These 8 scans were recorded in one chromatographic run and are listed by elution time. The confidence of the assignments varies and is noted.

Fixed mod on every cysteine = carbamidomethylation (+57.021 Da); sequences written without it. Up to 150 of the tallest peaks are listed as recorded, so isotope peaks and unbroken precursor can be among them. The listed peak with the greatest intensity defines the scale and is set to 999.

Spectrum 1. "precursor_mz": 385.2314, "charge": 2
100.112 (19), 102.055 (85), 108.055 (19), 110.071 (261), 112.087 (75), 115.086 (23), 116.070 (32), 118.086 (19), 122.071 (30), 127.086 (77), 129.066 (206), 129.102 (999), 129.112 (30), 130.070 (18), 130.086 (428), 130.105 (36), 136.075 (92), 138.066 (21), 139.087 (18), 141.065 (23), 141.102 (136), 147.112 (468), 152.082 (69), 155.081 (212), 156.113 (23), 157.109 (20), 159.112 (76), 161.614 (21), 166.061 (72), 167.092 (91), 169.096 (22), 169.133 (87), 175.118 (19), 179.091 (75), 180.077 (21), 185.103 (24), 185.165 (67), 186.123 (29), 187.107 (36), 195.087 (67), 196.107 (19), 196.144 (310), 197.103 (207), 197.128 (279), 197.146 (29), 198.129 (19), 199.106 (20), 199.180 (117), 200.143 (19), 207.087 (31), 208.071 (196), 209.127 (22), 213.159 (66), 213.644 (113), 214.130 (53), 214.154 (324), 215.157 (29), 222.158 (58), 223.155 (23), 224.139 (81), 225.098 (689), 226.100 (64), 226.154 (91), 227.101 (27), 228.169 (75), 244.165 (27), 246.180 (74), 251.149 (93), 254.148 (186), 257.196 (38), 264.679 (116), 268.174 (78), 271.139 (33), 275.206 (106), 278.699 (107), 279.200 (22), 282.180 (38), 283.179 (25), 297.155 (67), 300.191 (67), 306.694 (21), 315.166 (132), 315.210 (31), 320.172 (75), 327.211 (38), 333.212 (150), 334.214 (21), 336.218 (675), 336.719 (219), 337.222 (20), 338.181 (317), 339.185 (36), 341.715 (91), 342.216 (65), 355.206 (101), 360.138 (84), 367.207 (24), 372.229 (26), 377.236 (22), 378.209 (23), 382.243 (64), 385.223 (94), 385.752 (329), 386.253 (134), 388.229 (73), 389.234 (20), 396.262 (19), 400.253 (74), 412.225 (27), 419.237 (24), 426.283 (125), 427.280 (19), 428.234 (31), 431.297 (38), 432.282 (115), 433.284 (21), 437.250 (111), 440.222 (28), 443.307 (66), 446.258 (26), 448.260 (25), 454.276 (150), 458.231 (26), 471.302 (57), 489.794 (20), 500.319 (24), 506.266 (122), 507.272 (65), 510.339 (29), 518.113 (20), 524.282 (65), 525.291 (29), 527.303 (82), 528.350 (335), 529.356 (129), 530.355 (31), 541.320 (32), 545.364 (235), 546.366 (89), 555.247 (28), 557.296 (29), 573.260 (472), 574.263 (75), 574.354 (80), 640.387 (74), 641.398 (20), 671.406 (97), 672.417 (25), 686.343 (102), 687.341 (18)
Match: SHLVSVK 99%
Peak annotations: imm(H) at 110.071, y1-H2O at 129.102, y1-NH3 at 130.086, y1 at 147.112, a2 at 197.103, b2-H2O at 207.087, b2 at 225.098, b2 isotope at 226.100, y2-H2O at 228.169, y2 at 246.180, internal LVS-H2O at 282.180, internal LVS at 300.191, b3-H2O at 320.172, y3 at 333.212, y3 isotope at 334.214, b3 at 338.181, b3 isotope at 339.185, y6++ at 341.715, y6++ isotope at 342.216, b4-H2O at 419.237, y4 at 432.282, y4 isotope at 433.284, b4 at 437.250, b5-H2O at 506.266, b5-H2O isotope at 507.272, b5 at 524.282, y5 at 545.364, y5 isotope at 546.366

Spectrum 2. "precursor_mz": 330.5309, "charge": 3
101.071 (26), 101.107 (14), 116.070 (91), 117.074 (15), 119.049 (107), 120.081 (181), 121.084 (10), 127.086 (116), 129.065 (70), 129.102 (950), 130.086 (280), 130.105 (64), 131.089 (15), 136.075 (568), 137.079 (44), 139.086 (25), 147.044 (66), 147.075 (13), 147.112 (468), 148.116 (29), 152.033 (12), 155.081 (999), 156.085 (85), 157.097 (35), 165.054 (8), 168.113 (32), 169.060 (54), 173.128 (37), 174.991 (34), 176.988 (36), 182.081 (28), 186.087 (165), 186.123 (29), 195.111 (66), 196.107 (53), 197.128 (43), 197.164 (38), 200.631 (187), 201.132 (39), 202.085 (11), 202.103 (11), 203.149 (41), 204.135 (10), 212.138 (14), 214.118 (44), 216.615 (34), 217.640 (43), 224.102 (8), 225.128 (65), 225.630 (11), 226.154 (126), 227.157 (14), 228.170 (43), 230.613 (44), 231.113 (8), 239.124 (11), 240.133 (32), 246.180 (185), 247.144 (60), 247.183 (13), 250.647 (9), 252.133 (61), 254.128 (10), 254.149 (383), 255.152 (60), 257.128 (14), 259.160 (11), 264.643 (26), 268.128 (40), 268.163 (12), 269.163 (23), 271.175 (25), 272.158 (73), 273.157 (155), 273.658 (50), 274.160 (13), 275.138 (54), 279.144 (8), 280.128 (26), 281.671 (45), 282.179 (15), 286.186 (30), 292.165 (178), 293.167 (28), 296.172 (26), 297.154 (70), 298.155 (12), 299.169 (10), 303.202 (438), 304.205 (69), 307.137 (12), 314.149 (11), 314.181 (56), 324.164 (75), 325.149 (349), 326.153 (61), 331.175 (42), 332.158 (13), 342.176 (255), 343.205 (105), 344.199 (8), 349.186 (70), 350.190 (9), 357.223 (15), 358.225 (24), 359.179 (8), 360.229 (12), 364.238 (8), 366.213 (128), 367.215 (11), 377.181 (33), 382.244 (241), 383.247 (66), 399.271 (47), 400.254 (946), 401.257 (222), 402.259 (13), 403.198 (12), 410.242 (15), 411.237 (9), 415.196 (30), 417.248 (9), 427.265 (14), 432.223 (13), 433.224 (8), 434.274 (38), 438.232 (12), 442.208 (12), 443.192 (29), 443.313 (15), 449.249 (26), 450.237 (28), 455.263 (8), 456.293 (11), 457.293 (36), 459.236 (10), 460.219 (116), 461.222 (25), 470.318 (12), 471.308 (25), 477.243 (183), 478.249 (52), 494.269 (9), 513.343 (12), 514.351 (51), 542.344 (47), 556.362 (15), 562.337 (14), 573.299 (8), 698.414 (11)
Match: YKGQIPGVK 99%
Peak annotations: imm(Q) at 101.071, imm(K) at 101.107, y1-H2O at 129.102, y1-NH3 at 130.086, y1-H2O isotope at 130.105, y1-NH3 isotope at 131.089, imm(Y) at 136.075, imm(Y) isotope at 137.079, y1 at 147.112, y1 isotope at 148.116, y4++ at 200.631, y4++ isotope at 201.132, y2-H2O at 228.170, b4-NH3++ at 230.613, b4-NH3++ isotope at 231.113, b4++ at 239.124, y2 at 246.180, y2 isotope at 247.183, internal PGV at 254.149, internal PGV isotope at 255.152, internal IPG at 268.163, b2-NH3 at 275.138, b2 at 292.165, b2 isotope at 293.167, internal GQI at 299.169, y3 at 303.202, y3 isotope at 304.205, internal KGQ at 314.181, b3-NH3 at 332.158, b3 at 349.186, b3 isotope at 350.190, y4-H2O at 382.244, y4-H2O isotope at 383.247, y4 at 400.254, y4 isotope at 401.257, y4 2nd isotope at 402.259, internal KGQI at 427.265, a4 at 449.249, b4-H2O at 459.236, b4-NH3 at 460.219, b4-NH3 isotope at 461.222, b4 at 477.243, b4 isotope at 478.249, y5 at 513.343, b5-NH3 at 573.299, y7 at 698.414

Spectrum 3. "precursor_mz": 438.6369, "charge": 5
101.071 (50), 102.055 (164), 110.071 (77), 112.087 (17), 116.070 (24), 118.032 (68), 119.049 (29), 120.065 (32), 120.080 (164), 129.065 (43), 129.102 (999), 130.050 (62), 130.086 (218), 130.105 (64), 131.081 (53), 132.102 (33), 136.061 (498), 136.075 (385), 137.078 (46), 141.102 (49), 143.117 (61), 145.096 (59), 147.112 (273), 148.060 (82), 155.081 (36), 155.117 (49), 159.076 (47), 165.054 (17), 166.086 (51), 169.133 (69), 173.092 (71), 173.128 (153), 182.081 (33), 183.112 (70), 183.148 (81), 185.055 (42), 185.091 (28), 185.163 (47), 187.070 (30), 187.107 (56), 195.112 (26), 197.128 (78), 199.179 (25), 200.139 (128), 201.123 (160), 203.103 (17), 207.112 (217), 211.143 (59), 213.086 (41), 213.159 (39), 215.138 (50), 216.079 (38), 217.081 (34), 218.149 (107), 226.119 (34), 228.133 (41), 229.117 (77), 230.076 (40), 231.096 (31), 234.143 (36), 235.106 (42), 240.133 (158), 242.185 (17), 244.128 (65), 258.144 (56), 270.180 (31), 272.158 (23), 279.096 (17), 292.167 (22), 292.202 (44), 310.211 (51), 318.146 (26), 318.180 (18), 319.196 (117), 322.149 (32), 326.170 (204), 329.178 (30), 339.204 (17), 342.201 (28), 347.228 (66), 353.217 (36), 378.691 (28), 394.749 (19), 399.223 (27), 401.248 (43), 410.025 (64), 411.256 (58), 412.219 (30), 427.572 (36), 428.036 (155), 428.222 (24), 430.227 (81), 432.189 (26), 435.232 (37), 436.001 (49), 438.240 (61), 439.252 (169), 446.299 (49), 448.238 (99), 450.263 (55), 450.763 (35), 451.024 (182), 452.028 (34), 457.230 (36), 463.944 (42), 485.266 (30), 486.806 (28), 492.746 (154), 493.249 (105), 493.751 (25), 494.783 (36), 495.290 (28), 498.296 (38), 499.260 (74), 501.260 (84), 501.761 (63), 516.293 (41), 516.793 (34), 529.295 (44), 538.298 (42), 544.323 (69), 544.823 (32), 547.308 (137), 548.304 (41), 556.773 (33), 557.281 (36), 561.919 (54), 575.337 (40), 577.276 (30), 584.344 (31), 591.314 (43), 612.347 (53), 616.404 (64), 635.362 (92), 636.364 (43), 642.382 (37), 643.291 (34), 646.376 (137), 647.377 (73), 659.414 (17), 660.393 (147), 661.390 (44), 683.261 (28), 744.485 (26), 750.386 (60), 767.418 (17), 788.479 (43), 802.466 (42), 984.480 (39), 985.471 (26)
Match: AYDHRILDQSAEKIVETAK selected as M+2 99%
Peak annotations: imm(Q) at 101.071, imm(E) at 102.055, imm(H) at 110.071, imm(R-NH3) at 112.087, y1-H2O at 129.102, y1-NH3 at 130.086, y1-H2O isotope at 130.105, imm(Y) at 136.075, imm(Y) isotope at 137.078, y1 at 147.112, y2-H2O at 200.139, y2-NH3 at 201.123, a2 at 207.112, y2 at 218.149, b2 at 235.106, y3 at 319.196, b5++ at 322.149, internal AEK at 329.178, internal ILD at 342.201, b6++ at 378.691, y7++ at 394.749, y4-H2O at 430.227, b7++ at 435.232, y4 at 448.238, y8-H2O++ at 450.263, y8-H2O++ isotope at 450.763, b8++ at 492.746, b8++ isotope at 493.249, b8++ 2nd isotope at 493.751, y9++ at 494.783, y5-H2O at 529.295, y10++ at 538.298, y5 at 547.308, b9++ at 556.773, y6-H2O at 642.382, b5 at 643.291, y6 at 660.393, y6 isotope at 661.390, y7 at 788.479, b8 at 984.480

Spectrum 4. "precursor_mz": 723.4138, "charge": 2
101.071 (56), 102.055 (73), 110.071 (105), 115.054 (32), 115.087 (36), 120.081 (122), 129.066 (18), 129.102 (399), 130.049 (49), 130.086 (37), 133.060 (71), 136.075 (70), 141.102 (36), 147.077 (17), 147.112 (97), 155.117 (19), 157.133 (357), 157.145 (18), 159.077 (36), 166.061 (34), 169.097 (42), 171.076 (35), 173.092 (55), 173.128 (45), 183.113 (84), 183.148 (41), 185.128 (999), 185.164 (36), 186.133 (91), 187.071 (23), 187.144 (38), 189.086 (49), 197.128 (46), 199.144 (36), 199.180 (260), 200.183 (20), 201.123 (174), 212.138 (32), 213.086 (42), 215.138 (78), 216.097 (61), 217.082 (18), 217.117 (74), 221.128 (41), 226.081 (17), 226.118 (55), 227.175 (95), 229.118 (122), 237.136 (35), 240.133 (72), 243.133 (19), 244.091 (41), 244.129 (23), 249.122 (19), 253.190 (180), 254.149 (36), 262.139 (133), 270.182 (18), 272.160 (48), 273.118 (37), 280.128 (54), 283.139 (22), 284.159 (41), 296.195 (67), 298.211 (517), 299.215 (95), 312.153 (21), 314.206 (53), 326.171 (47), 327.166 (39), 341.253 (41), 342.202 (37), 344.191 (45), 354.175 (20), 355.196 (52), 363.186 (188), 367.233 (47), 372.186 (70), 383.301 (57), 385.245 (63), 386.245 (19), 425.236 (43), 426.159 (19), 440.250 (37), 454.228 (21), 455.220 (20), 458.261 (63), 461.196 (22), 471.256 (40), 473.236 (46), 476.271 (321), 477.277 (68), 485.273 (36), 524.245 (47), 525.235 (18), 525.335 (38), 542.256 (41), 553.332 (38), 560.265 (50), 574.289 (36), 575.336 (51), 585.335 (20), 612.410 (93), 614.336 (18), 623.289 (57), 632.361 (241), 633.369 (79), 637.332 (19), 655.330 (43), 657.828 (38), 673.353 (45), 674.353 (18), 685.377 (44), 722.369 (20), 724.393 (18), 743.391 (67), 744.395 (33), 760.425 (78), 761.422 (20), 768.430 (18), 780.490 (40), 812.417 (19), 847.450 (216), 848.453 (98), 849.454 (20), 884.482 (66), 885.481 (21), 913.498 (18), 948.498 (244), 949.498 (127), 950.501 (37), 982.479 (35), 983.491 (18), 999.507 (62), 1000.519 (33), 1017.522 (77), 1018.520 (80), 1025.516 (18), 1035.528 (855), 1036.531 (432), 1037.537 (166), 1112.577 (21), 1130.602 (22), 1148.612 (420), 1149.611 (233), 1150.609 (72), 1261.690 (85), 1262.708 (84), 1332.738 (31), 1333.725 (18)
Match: IAIISTSQGVLTDK 99%
Peak annotations: imm(Q) at 101.071, y1-H2O at 129.102, y1-NH3 at 130.086, y1 at 147.112, a2 at 157.133, internal ST-H2O at 171.076, internal IS-CO at 173.128, internal IS-H2O at 183.113, b2 at 185.128, b2 isotope at 186.133, internal LT-CO at 187.144, internal ST at 189.086, internal LT-H2O at 197.128, internal II-CO at 199.180, internal II-CO isotope at 200.183, internal IS at 201.123, internal LT at 215.138, internal SQ at 216.097, internal TD at 217.082, internal II at 227.175, y2-H2O at 244.129, y2 at 262.139, internal GVL at 270.182, internal SQG at 273.118, internal IIS-H2O at 296.195, b3 at 298.211, b3 isotope at 299.215, internal IIS at 314.206, y3 at 363.186, internal SQGV at 372.186, internal AIIS at 385.245, internal AIIS isotope at 386.245, y4-H2O at 458.261, y4 at 476.271, y4 isotope at 477.277, y5 at 575.336, y6 at 632.361, y6 isotope at 633.369, y7-NH3 at 743.391, y7-NH3 isotope at 744.395, y7 at 760.425, y7 isotope at 761.422, y8 at 847.450, y8 isotope at 848.453, y8 2nd isotope at 849.454, y9 at 948.498, y9 isotope at 949.498, y9 2nd isotope at 950.501, y10-H2O at 1017.522, y10-H2O isotope at 1018.520, y10 at 1035.528, y10 isotope at 1036.531, y10 2nd isotope at 1037.537, y11-H2O at 1130.602, y11 at 1148.612, y11 isotope at 1149.611, y11 2nd isotope at 1150.609, y12 at 1261.690, y13 at 1332.738

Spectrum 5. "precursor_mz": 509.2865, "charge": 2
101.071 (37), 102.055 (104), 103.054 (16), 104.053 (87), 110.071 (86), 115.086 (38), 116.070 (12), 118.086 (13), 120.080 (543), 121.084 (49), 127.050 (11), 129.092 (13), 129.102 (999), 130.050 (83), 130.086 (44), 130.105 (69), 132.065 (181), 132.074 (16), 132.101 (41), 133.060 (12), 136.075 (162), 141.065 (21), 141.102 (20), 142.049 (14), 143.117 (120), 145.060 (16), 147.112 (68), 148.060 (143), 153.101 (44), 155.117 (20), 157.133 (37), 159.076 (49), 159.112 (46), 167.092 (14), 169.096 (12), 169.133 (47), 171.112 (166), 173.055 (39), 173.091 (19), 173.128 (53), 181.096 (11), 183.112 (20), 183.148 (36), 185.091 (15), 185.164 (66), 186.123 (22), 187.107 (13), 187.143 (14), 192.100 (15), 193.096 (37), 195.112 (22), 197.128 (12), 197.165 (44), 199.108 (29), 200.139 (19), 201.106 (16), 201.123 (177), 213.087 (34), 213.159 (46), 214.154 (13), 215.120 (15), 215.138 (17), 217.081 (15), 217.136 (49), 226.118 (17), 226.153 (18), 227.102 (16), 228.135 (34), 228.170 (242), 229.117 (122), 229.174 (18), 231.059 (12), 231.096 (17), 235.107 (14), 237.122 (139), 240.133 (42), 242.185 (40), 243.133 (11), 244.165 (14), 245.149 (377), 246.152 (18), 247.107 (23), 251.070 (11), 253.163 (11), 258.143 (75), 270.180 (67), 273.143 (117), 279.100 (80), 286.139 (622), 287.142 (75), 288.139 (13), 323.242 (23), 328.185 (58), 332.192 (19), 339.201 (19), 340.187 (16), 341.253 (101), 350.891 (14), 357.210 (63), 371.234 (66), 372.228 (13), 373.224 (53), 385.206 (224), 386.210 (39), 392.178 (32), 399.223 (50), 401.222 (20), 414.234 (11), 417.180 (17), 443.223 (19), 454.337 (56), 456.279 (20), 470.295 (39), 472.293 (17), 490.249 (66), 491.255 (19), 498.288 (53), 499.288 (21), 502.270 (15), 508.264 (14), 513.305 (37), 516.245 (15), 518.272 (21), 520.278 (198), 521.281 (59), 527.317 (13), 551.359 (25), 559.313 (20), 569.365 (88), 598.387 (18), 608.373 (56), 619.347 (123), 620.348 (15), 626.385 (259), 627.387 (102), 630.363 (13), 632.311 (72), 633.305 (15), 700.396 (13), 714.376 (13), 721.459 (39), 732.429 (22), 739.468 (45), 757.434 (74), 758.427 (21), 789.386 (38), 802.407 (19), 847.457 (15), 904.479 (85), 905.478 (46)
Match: IGDIVKIME 99%
Peak annotations: imm(E) at 102.055, imm(M) at 104.053, y1-H2O at 130.050, a2 at 143.117, y1 at 148.060, b2-H2O at 153.101, b2 at 171.112, a3 at 258.143, y2 at 279.100, b3 at 286.139, b3 isotope at 287.142, internal DIV at 328.185, internal IVK at 341.253, internal KIM at 373.224, internal GDIV at 385.206, internal GDIV isotope at 386.210, b4 at 399.223, internal IVKI at 454.337, internal DIVK at 456.279, a5 at 470.295, internal VKIM at 472.293, b5 at 498.288, b5 isotope at 499.288, y4-H2O at 502.270, y4 at 520.278, y4 isotope at 521.281, a6 at 598.387, b6-H2O at 608.373, y5 at 619.347, y5 isotope at 620.348, b6 at 626.385, b6 isotope at 627.387, b7-H2O at 721.459, y6 at 732.429, b7 at 739.468, y7 at 847.457, y8 at 904.479, y8 isotope at 905.478

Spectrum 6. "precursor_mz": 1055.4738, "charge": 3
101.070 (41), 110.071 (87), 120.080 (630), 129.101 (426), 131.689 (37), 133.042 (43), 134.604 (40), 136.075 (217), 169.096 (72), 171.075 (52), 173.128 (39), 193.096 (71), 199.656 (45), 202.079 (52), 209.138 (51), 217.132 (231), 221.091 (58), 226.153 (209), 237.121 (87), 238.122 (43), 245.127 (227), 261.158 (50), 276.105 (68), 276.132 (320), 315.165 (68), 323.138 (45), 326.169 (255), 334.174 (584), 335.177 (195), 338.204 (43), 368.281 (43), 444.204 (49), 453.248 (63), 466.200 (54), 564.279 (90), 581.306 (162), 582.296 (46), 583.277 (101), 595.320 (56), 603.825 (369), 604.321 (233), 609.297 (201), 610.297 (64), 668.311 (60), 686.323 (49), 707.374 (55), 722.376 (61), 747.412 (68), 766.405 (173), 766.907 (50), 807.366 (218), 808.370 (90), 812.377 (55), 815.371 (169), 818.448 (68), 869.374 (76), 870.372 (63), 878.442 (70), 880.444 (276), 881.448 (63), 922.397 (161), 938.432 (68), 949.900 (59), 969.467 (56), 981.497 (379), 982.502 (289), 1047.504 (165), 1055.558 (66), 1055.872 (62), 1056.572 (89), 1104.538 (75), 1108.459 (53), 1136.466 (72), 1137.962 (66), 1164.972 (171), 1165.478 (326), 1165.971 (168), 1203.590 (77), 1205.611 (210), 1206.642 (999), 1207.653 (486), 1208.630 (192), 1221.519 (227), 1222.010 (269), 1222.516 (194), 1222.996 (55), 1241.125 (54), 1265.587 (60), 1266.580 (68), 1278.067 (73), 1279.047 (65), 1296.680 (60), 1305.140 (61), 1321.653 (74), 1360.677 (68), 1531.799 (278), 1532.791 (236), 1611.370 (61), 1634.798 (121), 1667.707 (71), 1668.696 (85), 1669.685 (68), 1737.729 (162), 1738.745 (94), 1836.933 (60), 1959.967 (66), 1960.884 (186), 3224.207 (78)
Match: GYFQLILGGSETCPSCQGTGKDSHSFSSR selected as M+1 90%
Peak annotations: imm(Q) at 101.070, imm(H) at 110.071, imm(F) at 120.080, imm(C(cam)) at 133.042, imm(Y) at 136.075, a2 at 193.096, internal GGS at 202.079, b2 at 221.091, y2-NH3 at 245.127, internal LGGS at 315.165, a5 at 581.306, y5 at 583.277, b5 at 609.297, b5 isotope at 610.297, b6 at 722.376, y7 at 807.366, y7 isotope at 808.370, b7-NH3 at 818.448, y16++ at 869.374, y8 at 922.397, y21++ at 1136.466, y22++ at 1164.972, y22++ isotope at 1165.478, y22++ 2nd isotope at 1165.971, y23++ at 1221.519, y23++ isotope at 1222.010, y23++ 2nd isotope at 1222.516, y12 at 1265.587, y12 isotope at 1266.580, y24++ at 1278.067, y16 at 1737.729, y16 isotope at 1738.745

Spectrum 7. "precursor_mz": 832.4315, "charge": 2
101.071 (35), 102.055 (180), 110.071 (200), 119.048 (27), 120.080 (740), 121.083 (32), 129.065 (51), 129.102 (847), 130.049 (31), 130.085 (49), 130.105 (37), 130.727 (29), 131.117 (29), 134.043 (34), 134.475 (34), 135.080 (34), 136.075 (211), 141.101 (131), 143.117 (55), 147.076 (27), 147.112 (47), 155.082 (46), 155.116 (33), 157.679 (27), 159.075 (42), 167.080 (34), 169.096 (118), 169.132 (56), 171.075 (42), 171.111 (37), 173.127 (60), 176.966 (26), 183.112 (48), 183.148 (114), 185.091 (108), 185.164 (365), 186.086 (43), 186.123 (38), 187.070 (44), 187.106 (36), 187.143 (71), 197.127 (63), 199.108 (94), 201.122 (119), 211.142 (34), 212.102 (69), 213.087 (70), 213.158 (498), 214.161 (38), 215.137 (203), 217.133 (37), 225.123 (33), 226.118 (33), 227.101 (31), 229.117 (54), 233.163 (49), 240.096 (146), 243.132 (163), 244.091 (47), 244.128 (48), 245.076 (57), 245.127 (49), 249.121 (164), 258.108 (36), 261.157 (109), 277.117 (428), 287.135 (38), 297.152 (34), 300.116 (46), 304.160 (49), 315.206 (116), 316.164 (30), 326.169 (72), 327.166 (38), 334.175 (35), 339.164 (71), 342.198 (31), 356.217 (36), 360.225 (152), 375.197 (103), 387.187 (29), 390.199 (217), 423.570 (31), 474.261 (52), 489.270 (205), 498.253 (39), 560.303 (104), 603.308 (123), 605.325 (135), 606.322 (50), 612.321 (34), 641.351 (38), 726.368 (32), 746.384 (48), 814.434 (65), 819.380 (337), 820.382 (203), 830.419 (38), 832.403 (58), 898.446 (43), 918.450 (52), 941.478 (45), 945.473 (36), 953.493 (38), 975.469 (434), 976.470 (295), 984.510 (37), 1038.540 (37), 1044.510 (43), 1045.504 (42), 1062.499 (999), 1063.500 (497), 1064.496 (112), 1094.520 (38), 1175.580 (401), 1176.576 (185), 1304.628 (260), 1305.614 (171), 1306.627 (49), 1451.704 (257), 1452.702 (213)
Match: VLFEISGVSEEVARE 99%
Peak annotations: imm(E) at 102.055, imm(F) at 120.080, imm(F) isotope at 121.083, y1-H2O at 130.049, internal VA-CO at 143.117, internal VS-H2O at 169.096, internal VA at 171.111, internal IS-CO at 173.127, internal IS-H2O at 183.112, a2 at 185.164, internal VS at 187.106, internal IS at 201.122, b2 at 213.158, b2 isotope at 214.161, internal EI-CO at 215.137, internal EI-H2O at 225.123, internal SGV-H2O at 226.118, internal EV at 229.117, internal LF-CO at 233.163, internal EI at 243.132, internal SGV at 244.128, internal FE-CO at 249.121, internal LF at 261.157, internal FE at 277.117, y2-NH3 at 287.135, y2 at 304.160, b3 at 360.225, y3 at 375.197, internal EISG at 387.187, internal LFE at 390.199, y4 at 474.261, b4 at 489.270, y5 at 603.308, y7 at 819.380, y7 isotope at 820.382, y8 at 918.450, y9 at 975.469, y9 isotope at 976.470, y10 at 1062.499, y10 isotope at 1063.500, y10 2nd isotope at 1064.496, y11 at 1175.580, y11 isotope at 1176.576, y12 at 1304.628, y13 at 1451.704, y13 isotope at 1452.702

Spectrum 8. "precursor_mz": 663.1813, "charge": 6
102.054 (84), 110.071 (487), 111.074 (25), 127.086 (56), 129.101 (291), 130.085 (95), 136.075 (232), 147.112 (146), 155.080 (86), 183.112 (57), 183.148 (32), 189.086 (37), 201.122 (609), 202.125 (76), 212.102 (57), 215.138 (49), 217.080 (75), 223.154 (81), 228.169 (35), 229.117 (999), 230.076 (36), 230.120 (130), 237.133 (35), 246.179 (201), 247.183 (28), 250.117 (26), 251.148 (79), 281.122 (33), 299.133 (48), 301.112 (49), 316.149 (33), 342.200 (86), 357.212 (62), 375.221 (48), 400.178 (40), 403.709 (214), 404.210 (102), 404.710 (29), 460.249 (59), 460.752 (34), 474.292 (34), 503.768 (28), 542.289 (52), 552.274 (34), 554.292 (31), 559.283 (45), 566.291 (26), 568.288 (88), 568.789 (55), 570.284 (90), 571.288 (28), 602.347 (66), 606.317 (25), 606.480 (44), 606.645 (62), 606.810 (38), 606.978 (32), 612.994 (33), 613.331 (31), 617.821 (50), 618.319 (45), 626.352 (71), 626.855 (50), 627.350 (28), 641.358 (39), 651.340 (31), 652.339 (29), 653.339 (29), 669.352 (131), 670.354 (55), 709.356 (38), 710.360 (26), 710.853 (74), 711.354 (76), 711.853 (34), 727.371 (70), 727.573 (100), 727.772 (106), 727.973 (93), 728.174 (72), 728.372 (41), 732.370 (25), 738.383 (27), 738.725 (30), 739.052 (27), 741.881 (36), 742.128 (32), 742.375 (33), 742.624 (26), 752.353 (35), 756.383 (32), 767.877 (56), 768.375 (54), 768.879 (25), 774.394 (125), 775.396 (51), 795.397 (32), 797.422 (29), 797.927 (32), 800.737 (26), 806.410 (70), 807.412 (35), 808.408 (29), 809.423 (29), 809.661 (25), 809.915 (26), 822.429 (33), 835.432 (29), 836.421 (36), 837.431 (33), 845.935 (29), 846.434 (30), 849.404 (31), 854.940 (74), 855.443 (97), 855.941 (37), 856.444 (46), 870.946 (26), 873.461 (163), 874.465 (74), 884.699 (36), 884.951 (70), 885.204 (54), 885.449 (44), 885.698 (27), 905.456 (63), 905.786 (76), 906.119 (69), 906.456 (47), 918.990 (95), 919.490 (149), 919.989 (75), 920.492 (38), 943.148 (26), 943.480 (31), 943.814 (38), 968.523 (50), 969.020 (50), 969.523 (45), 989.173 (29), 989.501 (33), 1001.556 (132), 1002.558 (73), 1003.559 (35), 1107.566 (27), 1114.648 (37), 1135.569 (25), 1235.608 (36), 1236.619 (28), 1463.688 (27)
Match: TVDADYVLITVGRRPNTDELGLEQ[+0.9840]VGIEMTDRGIVK 35%; or TVDADYVLITVGRRPN[+0.9840]TDELGLEQVGIEMTDRGIVK 20%; or other 45%
Peak annotations (best match): imm(E) at 102.054, y1-H2O at 129.101, y1-NH3 at 130.085, imm(Y) at 136.075, y1 at 147.112, b2-H2O at 183.112, b2 at 201.122, b2 isotope at 202.125, y2-H2O at 228.169, y2 at 246.179, y2 isotope at 247.183, b3 at 316.149, y8++ at 460.249, y8++ isotope at 460.752, y15-NH3++ at 836.421, y16++ at 873.461, y8 at 919.490, y8 isotope at 920.492

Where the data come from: organism=Bacillus subtilis subsp. subtilis str. 168. Protein cleavage by trypsin. Method used for fragmentation: HCD.